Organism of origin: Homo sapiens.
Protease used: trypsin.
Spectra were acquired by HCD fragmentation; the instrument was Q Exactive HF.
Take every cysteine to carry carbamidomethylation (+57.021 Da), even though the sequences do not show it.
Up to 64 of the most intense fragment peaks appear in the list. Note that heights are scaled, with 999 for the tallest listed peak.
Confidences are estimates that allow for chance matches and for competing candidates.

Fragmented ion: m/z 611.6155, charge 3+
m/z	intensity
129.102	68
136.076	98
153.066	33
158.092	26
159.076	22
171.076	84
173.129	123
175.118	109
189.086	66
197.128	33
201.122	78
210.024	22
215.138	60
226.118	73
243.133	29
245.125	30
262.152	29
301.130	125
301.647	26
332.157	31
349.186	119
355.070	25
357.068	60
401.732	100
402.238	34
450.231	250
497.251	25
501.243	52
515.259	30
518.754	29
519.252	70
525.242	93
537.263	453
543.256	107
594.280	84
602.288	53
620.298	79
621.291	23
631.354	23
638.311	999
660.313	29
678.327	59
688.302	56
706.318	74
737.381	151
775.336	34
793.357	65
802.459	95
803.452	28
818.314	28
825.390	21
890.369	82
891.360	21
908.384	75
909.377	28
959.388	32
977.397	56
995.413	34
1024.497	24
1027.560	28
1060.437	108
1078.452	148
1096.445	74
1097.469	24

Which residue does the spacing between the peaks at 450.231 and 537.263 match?
The gap comes to 87.032. The residue that fits is serine (S), residue mass 87.032.

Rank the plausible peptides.
ELYHYSDSTVTSTSSR, 99%

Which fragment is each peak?
| m/z | ion |
|---|---|
| 638.311 | y6 |
| 537.263 | y5 |
| 450.231 | y4 |
| 737.381 | y7 |
| 1078.452 | b9-H2O |
| 301.130 | int YH |
| 173.129 | int TV-CO |
| 349.186 | y3 |
| 175.118 | y1 |
| 543.256 | b4 |
| 136.076 | imm Y |
| 525.242 | b4-H2O |
| 171.076 | int ST-H2O |
| 890.369 | b7-H2O |
| 620.298 | y6-H2O |
| 201.122 | int TV |
| 908.384 | b7 |
| 1096.445 | b9 |
| 706.318 | b5 |
| 519.252 | y5-H2O |
| 189.086 | int ST |
| 793.357 | b6 |
| 215.138 | a2 |
| 678.327 | a5 |
| 977.397 | b8-H2O |
| 688.302 | b5-H2O |
| 775.336 | b6-H2O |
| 995.413 | b8 |
| 332.157 | y3-NH3 |
| 245.125 | y2-NH3 |
| 515.259 | a4 |
| 243.133 | b2 |
| 262.152 | y2 |
| 158.092 | y1-NH3 |
| 621.291 | y6-NH3 |

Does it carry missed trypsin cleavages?
Missed sites: 0.

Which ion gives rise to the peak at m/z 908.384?
m/z 908.384 = b7; the first 7 residues (ELYHYSD), charge 1+.